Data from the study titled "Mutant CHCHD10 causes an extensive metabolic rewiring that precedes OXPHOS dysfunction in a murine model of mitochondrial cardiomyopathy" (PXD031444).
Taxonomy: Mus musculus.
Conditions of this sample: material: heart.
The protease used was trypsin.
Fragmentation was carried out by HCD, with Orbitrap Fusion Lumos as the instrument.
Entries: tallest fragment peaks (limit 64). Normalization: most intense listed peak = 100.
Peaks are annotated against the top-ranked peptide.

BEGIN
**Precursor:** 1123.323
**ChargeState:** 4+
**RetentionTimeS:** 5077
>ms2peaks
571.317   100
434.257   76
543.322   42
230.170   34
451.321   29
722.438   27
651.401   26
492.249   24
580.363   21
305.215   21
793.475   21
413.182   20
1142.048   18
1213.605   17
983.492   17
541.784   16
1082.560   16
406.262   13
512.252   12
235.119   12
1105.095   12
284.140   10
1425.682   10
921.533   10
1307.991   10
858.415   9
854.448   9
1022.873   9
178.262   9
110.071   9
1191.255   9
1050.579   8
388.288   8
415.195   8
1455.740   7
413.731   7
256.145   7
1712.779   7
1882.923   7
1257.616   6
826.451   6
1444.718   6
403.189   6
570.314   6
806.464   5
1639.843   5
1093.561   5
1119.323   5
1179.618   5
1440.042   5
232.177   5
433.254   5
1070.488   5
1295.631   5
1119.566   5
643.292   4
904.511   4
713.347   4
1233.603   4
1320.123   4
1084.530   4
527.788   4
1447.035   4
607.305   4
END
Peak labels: nothing assigned
ID: unidentified